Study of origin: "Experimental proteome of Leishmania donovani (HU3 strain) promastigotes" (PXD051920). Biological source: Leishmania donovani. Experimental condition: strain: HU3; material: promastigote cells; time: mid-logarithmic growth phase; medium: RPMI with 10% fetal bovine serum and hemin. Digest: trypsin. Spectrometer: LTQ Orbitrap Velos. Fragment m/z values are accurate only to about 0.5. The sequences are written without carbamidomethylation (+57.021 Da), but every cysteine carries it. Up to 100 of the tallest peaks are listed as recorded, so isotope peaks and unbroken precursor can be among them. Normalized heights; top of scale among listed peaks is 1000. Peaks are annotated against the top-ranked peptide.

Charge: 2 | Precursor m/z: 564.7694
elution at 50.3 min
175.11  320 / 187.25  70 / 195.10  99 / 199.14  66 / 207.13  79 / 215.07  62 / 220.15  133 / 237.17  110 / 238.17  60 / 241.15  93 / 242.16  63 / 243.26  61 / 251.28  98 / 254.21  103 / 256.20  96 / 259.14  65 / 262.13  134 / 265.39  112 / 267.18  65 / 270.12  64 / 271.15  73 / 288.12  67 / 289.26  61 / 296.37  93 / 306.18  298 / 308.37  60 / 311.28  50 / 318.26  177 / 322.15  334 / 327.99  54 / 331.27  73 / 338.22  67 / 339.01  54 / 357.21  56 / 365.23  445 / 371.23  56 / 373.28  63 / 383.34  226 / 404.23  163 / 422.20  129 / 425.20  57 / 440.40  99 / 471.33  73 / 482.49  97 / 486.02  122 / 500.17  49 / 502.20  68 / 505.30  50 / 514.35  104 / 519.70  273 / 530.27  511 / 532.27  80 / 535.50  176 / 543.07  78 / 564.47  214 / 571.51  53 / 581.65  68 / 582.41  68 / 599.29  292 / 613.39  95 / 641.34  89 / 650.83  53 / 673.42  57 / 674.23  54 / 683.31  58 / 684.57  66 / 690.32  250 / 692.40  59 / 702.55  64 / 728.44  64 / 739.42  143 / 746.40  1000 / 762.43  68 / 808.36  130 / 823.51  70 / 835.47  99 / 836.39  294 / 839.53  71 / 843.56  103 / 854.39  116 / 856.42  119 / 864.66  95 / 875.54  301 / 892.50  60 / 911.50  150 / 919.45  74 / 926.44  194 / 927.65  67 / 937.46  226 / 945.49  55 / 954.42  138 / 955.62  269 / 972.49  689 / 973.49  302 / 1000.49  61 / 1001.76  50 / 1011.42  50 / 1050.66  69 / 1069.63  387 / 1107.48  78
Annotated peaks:
* 175.11 = y1
* 599.29 = y4
* 746.40 = y5
* 875.54 = y6
* 972.49 = y7
* 254.21 = b2
* 383.34 = b3
* 530.27 = b4
* 690.32 = b5
* 954.42 = b7
* 259.14 = y2-NH3
* 422.20 = y3-NH3
* 728.44 = y5-H2O
* 237.17 = b2-NH3
* 365.23 = b3-H2O
* 835.47 = b6-H2O
* 836.39 = b6-NH3
* 937.46 = b7-NH3
* 926.44 = a7
* 973.49 = y7+i
Matches:
  RPEFCYTR, probability 0.99
Mods: only the fixed ones; Calculated monoisotopic mass: 1127.5182 Da; Error: +5.3 ppm; Intensity explained: 43%; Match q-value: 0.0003; Residues the ladder does not order: Y6-T7